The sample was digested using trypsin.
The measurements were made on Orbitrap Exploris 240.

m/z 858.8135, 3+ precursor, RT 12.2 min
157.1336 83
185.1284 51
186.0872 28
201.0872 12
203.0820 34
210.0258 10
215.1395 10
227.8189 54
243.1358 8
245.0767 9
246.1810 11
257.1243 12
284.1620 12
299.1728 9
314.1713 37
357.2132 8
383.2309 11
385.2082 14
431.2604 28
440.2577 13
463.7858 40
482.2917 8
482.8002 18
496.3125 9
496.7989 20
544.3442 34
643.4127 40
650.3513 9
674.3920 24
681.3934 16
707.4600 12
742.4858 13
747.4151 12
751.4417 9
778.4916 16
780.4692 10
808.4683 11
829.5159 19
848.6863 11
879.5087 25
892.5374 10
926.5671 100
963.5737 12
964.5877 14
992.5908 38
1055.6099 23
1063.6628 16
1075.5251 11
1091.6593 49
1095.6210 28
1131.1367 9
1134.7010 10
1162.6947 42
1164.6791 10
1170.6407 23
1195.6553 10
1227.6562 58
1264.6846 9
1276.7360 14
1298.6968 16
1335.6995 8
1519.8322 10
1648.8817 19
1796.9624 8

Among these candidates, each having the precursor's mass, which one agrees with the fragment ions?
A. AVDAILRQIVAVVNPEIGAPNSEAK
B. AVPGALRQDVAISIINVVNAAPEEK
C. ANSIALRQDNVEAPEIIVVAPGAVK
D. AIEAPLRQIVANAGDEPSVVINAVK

Candidate D: AIEAPLRQIVANAGDEPSVVINAVK.

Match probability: 0.99
Fragment matches:
246.1810 y(2)
431.2604 y(4)
544.3442 y(5)
643.4127 y(6)
742.4858 y(7)
829.5159 y(8)
926.5671 y(9)
463.7858 y(9) 2+
1055.6099 y(10)
1170.6407 y(11)
1227.6562 y(12)
1298.6968 y(13)
1095.6210 y(21) 2+
1131.1367 y(22) 2+
1195.6553 y(23) 2+
185.1284 b(2)
314.1713 b(3)
385.2082 b(4)
751.4417 b(7)
879.5087 b(8)
440.2577 b(8) 2+
992.5908 b(9)
496.7989 b(9) 2+
1091.6593 b(10)
1162.6947 b(11)
1276.7360 b(12)
674.3920 b(13) 2+
1519.8322 b(15)
1648.8817 b(16)
157.1336 a(2)
357.2132 a(4)
1063.6628 a(10)
1134.7010 a(11)
186.0872 int(AN)
201.0872 int(EA)
215.1395 int(IE-CO)
243.1358 int(IE)
245.0767 int(DE)
257.1243 int(ANA)
284.1620 int(PSV)
299.1728 int(INA)
383.2309 int(PSVV)
496.3125 int(PSVVI)
707.4600 int(PLRQIV)